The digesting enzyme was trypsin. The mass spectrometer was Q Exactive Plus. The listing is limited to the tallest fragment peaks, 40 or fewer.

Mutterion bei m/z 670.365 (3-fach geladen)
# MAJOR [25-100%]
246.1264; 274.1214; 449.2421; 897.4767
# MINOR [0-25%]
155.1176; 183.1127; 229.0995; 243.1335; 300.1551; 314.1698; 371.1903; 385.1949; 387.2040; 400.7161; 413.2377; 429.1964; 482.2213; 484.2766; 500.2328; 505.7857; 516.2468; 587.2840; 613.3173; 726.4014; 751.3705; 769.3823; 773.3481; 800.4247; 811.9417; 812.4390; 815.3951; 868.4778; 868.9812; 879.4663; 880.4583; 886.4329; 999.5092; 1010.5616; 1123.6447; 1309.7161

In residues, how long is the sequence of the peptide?
Length: 18 residues.

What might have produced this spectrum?
C[Carbamidomethyl]LIEALDAILPPSRPTDK
Est. probability: 0.99

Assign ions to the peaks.
y7: 800.4247
y7²⁺: 400.7161
y8: 897.4767
y8²⁺: 449.2421
y9: 1010.5616
y9²⁺: 505.7857
y10: 1123.6447
y12: 1309.7161
y15²⁺: 811.9417
y16²⁺: 868.4778
b2: 274.1214
b3: 387.2040
b4: 516.2468
b5: 587.2840
b7: 815.3951
b8: 886.4329
b9: 999.5092
y8-H2O: 879.4663
y8-NH3: 880.4583
a2: 246.1264
internal-IE: 243.1335
internal-ALD: 300.1551
internal-IEA: 314.1698
internal-ALDA: 371.1903
internal-LDAI: 413.2377
internal-EALD: 429.1964
y15²⁺+i: 812.4390
y16²⁺+i: 868.9812

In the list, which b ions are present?
b2, b3, b4, b5, b7, b8 and b9.

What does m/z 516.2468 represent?
m/z 516.2468 is due to b4, that is, the first 4 residues (CLIE), charge 1+.